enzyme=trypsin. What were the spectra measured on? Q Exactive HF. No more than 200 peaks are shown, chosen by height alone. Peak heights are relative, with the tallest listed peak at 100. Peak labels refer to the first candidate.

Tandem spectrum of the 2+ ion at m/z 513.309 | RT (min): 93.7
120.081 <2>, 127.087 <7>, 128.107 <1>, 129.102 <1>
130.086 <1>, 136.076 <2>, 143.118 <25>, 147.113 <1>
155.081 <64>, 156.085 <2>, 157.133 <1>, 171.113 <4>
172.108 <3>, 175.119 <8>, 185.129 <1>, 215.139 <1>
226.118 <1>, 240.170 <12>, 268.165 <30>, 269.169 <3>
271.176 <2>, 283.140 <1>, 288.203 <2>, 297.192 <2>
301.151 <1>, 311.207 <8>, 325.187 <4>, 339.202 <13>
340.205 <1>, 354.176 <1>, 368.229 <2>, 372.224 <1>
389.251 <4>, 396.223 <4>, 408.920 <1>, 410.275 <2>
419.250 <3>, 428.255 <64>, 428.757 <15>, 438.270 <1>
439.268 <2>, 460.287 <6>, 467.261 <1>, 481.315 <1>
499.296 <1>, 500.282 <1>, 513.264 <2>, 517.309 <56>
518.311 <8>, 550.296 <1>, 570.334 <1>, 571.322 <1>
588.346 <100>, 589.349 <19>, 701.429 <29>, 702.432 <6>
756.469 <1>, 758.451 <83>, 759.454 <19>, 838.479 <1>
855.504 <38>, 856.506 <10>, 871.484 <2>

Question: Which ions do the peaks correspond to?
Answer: 175.119 y1 +R | 288.203 y2 +I | 389.251 y3 +T | 460.287 y4 +A | 517.309 y5 +G | 588.346 y6 +A | 701.429 y7 +I | 758.451 y8 +G | 855.504 y9 +P | 428.255 y9++ | 171.113 b2 +GI | 268.165 b3 +P | 325.187 b4 +G | 438.270 b5 +I | 271.176 y2-NH3 | 372.224 y3-NH3 | 499.296 y5-H2O | 500.282 y5-NH3 | 570.334 y6-H2O | 571.322 y6-NH3 | 838.479 y9-NH3 | 419.250 y9-H2O++ | 143.118 a2 | 240.170 a3 | 297.192 a4 | 410.275 a5 | 127.087 internal PG-CO | 155.081 internal PG | 157.133 internal IA-CO | 185.129 internal IA | 215.139 internal TI | 301.151 internal AGAT | 339.202 internal PGIA | 396.223 internal PGIAG | 467.261 internal PGIAGA | 156.085 internal PG 13C | 269.169 b3 13C | 340.205 internal PGIA 13C | 428.757 y9++ 13C | 518.311 y5 13C | 589.349 y6 13C | 702.432 y7 13C | 759.454 y8 13C | 856.506 y9 13C

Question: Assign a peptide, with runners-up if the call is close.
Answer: GIPGIAGATIR
Conf.: very high

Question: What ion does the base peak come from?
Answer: The m/z 588.346 peak is y6, meaning the last 6 residues (AGATIR), charge 1+.

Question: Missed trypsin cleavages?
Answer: Missed cleavages: none.

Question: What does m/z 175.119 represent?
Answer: Identity of m/z 175.119: y1 - the last residue (R), charge 1+.

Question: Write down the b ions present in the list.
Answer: b2, b3, b4 and b5.